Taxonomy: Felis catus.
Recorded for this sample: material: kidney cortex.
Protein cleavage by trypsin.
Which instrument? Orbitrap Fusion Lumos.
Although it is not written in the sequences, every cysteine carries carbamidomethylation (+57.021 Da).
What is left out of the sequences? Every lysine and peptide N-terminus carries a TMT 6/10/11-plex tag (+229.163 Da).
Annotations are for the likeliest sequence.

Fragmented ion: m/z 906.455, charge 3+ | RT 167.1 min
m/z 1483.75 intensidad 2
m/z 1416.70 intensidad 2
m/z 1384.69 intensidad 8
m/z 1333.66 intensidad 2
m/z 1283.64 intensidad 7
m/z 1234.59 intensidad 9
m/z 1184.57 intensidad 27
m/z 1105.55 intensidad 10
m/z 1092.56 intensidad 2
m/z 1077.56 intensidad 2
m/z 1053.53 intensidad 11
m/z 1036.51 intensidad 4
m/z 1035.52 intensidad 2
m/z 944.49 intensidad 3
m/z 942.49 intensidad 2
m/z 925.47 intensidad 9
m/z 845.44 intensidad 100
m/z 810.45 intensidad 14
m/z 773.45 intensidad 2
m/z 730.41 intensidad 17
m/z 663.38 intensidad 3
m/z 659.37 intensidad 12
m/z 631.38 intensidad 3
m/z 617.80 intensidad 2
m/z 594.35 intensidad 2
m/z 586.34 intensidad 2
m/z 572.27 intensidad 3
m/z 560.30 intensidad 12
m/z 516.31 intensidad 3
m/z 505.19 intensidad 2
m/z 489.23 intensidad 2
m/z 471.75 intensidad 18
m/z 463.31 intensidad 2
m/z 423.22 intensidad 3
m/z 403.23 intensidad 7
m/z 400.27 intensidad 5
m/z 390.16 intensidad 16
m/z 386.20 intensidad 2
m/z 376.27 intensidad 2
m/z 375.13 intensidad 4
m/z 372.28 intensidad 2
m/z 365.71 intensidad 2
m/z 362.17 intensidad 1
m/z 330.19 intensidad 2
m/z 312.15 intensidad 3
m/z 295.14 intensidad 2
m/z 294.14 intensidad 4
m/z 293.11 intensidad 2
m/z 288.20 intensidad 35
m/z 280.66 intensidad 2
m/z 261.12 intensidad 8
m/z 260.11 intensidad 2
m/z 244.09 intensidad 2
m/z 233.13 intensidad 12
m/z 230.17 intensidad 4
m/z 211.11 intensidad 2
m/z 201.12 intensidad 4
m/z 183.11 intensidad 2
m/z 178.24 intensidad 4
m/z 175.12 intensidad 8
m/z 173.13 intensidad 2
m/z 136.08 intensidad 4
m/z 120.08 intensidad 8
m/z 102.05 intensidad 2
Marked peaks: 175.12 = y(1) +R, 288.20 = y(2) +L, 403.23 = y(3) +D, 516.31 = y(4) +I, 663.38 = y(5) +F, 810.45 = y(6) +F, 925.47 = y(7) +D, 1053.53 = y(8) +Q, 1184.57 = y(9) +M, 1283.64 = y(10) +V, 1384.69 = y(11) +T, 1483.75 = y(12) +V, 400.27 = b(2) +GI, 560.30 = b(3) +C, 659.37 = b(4) +V, 730.41 = b(5) +A, 845.44 = b(6) +D, 942.49 = b(7) +P, 1105.55 = b(8) +Y, 1234.59 = b(9) +E, 1333.66 = b(10) +V, 386.20 = y(3)-NH3, 1035.52 = y(8)-H2O, 1036.51 = y(8)-NH3, 1416.70 = b(11)-H2O, 372.28 = a(2), 631.38 = a(4), 1077.56 = a(8), 173.13 = int(VT-CO), 183.11 = int(VT-H2O), 201.12 = int(VT), 233.13 = int(PY-CO), 244.09 = int(QD), 260.11 = int(CV), 261.12 = int(PY), 293.11 = int(YE), 295.14 = int(FF), 375.13 = int(MQD), 390.16 = int(PYE), 489.23 = int(PYEV), 505.19 = int(DPYE), 102.05 = imm(E), 120.08 = imm(F), 136.08 = imm(Y), 230.17 = tag ion
First choice: GICVADPYEVTVMQDFFIDLR, probability 0.99
Calculated monoisotopic mass: 2716.3444 Da | Intensity explained: 87% | Observed mass: 2716.343 Da